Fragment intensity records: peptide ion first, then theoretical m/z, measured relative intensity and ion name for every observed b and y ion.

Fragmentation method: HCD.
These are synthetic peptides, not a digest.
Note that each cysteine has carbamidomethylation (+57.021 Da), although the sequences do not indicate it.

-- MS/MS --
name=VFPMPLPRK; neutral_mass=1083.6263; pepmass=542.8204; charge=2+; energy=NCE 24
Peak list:
	147.113; 5 = y1
	247.144; 115 = b2
	305.705; 55 = y5(2+)
	344.197; 38 = b3
	371.226; 16 = y6(2+)
	419.752; 1000 = y7(2+)
	475.237; 13 = b4
	493.286; 93 = y8(2+)
	610.404; 333 = y5
	741.444; 24 = y6
	838.497; 321 = y7

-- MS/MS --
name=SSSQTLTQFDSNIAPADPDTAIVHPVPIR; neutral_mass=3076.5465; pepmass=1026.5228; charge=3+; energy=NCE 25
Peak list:
	175.071; 46 = b2
	175.119; 38 = y1
	262.103; 9 = b3
	359.722; 40 = y6(2+)
	385.256; 121 = y3
	390.162; 68 = b4
	409.256; 13 = y7(2+)
	465.798; 23 = y8(2+)
	491.210; 155 = b5
	501.316; 11 = y9(2+)
	551.840; 52 = y10(2+)
	581.377; 313 = y5
	604.294; 158 = b6
	657.880; 440 = y12(2+)
	705.341; 119 = b7
	715.394; 82 = y13(2+)
	718.436; 239 = y6
	750.912; 22 = y14(2+)
	799.438; 1000 = y15(2+)
	817.504; 93 = y7
	833.400; 96 = b8
	834.957; 546 = y16(2+)
	891.499; 86 = y17(2+)
	930.588; 50 = y8
	948.521; 39 = y18(2+)
	980.468; 73 = b9
	992.037; 99 = y19(2+)
	1001.625; 25 = y9
	1049.550; 130 = y20(2+)
	1095.495; 30 = b10
	1102.673; 45 = y10
	1123.084; 158 = y21(2+)
	1182.527; 18 = b11
	1237.637; 172 = y23(2+)
	1294.179; 46 = y24(2+)
	1296.570; 29 = b12
	1314.753; 259 = y12
	1344.703; 27 = y25(2+)
	1409.654; 101 = b13
	1429.780; 31 = y13
	1480.691; 73 = b14
	1597.870; 195 = y15
	1668.907; 48 = y16

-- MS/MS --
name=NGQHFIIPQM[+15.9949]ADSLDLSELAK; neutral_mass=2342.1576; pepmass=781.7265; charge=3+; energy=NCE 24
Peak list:
	147.113; 39 = y1
	218.150; 36 = y2
	300.130; 9 = b3
	331.234; 24 = y3
	349.174; 9 = b6(2+)
	405.716; 7 = b7(2+)
	437.189; 19 = b4
	454.243; 26 = b8(2+)
	460.277; 32 = y4
	518.272; 72 = b9(2+)
	547.309; 48 = y5
	584.258; 56 = b5
	591.790; 161 = b10(2+)
	627.308; 40 = b11(2+)
	654.821; 49 = y12(2+)
	660.393; 47 = y6
	684.822; 16 = b12(2+)
	697.342; 223 = b6
	718.851; 15 = y13(2+)
	728.338; 43 = b13(2+)
	767.377; 994 = y14(2+)
	775.420; 172 = y7
	784.880; 10 = b14(2+)
	810.426; 1000 = b7
	823.919; 53 = y15(2+)
	842.393; 18 = b15(2+)
	888.504; 80 = y8
	898.935; 10 = b16(2+)
	942.451; 7 = b17(2+)
	975.536; 140 = y9
	1035.537; 62 = b9
	1090.563; 190 = y10
	1099.033; 15 = b20(2+)
	1161.600; 211 = y11
	1182.572; 12 = b10
	1308.635; 85 = y12
	1436.694; 8 = y13
	1533.746; 10 = y14

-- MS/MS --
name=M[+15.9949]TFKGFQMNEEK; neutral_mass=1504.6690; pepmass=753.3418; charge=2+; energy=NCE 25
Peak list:
	147.113; 521 = y1
	249.090; 520 = b2
	276.155; 367 = y2
	396.159; 218 = b3
	519.241; 359 = y4
	629.300; 398 = y10(2+)
	982.430; 1000 = y8
	987.443; 236 = b8
	1110.525; 308 = y9
	1230.528; 266 = b10
	1257.593; 271 = y10
	1359.571; 432 = b11

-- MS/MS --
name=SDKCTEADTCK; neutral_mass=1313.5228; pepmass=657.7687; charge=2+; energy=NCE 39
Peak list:
	147.113; 534 = y1
	203.066; 84 = b2
	307.143; 1000 = y2
	408.191; 606 = y3
	491.192; 362 = b4
	523.218; 352 = y4
	594.255; 337 = y5
	723.298; 275 = y6
	824.345; 422 = y7
	984.376; 423 = y8

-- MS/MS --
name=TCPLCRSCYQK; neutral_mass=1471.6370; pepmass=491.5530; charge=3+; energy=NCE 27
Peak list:
	147.113; 21 = y1
	262.086; 114 = b2
	275.171; 3 = y2
	438.235; 3 = y3
	501.218; 15 = y7(2+)
	557.760; 27 = y8(2+)
	598.265; 24 = y4
	606.287; 1000 = y9(2+)
	686.302; 40 = y10(2+)
	1001.429; 12 = y7
	1114.513; 4 = y8

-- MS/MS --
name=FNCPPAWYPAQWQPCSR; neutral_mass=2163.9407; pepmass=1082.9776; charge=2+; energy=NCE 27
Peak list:
	175.119; 21 = y1
	262.119; 62 = b2
	262.151; 17 = y2
	422.149; 154 = b3
	519.234; 471 = y4
	647.293; 128 = y5
	687.292; 84 = b6
	823.880; 27 = y13(2+)
	833.372; 126 = y6
	872.407; 1000 = y14(2+)
	952.422; 179 = y15(2+)
	961.431; 50 = y7
	1009.443; 24 = y16(2+)
	1032.468; 31 = y8
	1036.435; 223 = b8
	1129.521; 662 = y9
	1204.524; 7 = b10
	1292.584; 316 = y10
	1332.583; 13 = b11
	1478.663; 82 = y11
	1518.662; 17 = b12
	1549.700; 6 = y12
	1646.753; 65 = y13
	1743.806; 34 = y14

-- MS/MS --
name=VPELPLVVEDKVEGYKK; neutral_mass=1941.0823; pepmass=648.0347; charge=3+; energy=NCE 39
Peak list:
	147.113; 955 = y1
	197.128; 974 = b2
	275.208; 731 = y2
	326.171; 936 = b3
	426.253; 120 = y7(2+)
	438.271; 155 = y3
	439.255; 432 = b4
	483.766; 117 = y8(2+)
	495.293; 774 = y4
	536.308; 122 = b5
	548.288; 78 = y9(2+)
	597.822; 260 = y10(2+)
	624.335; 685 = y5
	647.356; 410 = y11(2+)
	649.392; 536 = b6
	703.898; 213 = y12(2+)
	723.404; 623 = y6
	724.406; 196 = b13(2+)
	748.460; 134 = b7
	752.424; 901 = y13(2+)
	752.917; 631 = b14(2+)
	808.967; 177 = y14(2+)
	851.499; 499 = y7
	873.488; 47 = y15(2+)
	966.525; 470 = y8
	1095.568; 753 = y9
	1194.636; 1000 = y10
	1293.705; 522 = y11
	1406.789; 211 = y12
	1503.842; 280 = y13
	1504.826; 169 = b14

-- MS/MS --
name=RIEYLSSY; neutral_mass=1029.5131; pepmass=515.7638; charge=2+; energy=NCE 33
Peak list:
	182.081; 1000 = y1
	269.113; 461 = y2
	270.192; 37 = b2
	281.653; 1 = b4(2+)
	356.145; 20 = y3
	381.711; 13 = b6(2+)
	399.235; 419 = b3
	469.229; 2 = y4
	562.298; 695 = b4
	675.382; 321 = b5
	762.414; 212 = b6
	849.446; 105 = b7

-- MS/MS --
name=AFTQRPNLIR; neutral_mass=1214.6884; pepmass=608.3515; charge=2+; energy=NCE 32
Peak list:
	175.119; 1000 = y1
	219.113; 241 = b2
	464.754; 89 = b8(2+)
	499.299; 88 = y8(2+)
	604.320; 130 = b5
	612.383; 596 = y5
	815.416; 100 = b7
	928.500; 223 = b8
	1041.584; 364 = b9

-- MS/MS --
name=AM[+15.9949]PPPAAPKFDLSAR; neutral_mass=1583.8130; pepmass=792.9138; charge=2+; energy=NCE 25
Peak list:
	175.119; 4 = y1
	219.080; 44 = b2
	316.133; 5 = b3
	413.185; 10 = b4
	446.272; 16 = y4
	586.825; 35 = y11(2+)
	635.351; 76 = y12(2+)
	652.312; 6 = b7
	683.878; 1000 = y13(2+)
	757.395; 7 = y14(2+)
	836.462; 2 = y7
	933.515; 31 = y8
	1004.552; 11 = y9
	1075.589; 3 = y10
	1139.555; 4 = b11
	1172.642; 39 = y11
	1269.695; 34 = y12
	1366.748; 61 = y13

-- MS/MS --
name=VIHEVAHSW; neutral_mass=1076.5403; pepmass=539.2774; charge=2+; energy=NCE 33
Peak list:
	205.097; 191 = y1
	213.160; 80 = b2
	240.134; 4 = b4(2+)
	292.129; 410 = y2
	350.219; 252 = b3
	393.716; 173 = b7(2+)
	429.188; 167 = y3
	433.201; 1000 = y7(2+)
	479.261; 127 = b4
	489.743; 147 = y8(2+)
	500.225; 91 = y4
	578.330; 94 = b5
	599.294; 122 = y5
	649.367; 189 = b6
	728.336; 190 = y6
	786.426; 33 = b7
	865.395; 248 = y7
	873.458; 14 = b8
	978.479; 12 = y8

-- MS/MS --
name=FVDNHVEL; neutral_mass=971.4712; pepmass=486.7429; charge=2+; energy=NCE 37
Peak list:
	132.102; 1000 = y1
	247.144; 569 = b2
	261.145; 81 = y2
	306.161; 47 = y5(2+)
	307.140; 199 = b5(2+)
	360.213; 85 = y3
	362.171; 103 = b3
	497.272; 808 = y4
	611.315; 220 = y5
	613.273; 896 = b5
	712.341; 216 = b6
	726.342; 567 = y6
	825.410; 370 = y7
	841.384; 44 = b7